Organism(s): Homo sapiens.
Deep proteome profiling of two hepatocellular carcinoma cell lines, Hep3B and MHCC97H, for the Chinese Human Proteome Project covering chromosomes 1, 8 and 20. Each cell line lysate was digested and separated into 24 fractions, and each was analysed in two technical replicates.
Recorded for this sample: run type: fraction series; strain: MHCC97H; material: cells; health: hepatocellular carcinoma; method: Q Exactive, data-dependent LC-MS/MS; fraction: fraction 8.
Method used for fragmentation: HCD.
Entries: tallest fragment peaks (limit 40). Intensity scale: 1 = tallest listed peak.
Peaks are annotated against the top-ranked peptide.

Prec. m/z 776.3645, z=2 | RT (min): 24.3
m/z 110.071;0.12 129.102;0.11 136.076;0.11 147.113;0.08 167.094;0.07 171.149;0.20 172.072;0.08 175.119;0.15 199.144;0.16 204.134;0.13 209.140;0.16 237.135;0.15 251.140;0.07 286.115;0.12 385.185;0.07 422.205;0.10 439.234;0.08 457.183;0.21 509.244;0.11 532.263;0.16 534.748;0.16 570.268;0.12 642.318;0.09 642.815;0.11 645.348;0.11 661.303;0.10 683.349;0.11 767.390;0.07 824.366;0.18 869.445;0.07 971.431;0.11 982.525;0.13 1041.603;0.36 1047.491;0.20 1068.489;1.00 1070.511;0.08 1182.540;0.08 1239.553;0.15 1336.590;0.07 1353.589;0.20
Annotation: 110.071 = imm. H; 136.076 = imm. Y; 171.149 = a2; 172.072 = internal-NG; 175.119 = y1; 199.144 = b2; 286.115 = internal-NGN; 385.185 = internal-VNGN; 532.263 = y4; 534.748 = y8++; 661.303 = y5; 824.366 = y6; 971.431 = y7; 1068.489 = y8; 1182.540 = y9; 1239.553 = y10; 1353.589 = y11
Sequences that fit:
- VVNGNPFYEYGHR: high
Modifications: none; Precursor mass error: -7.8 ppm; Explained intensity: 53%; Bonds covered: 9 of 12; Protein match: Galectin-4 (LGALS4, P56470); Residues: 115-127; Measured neutral mass: 1550.714 Da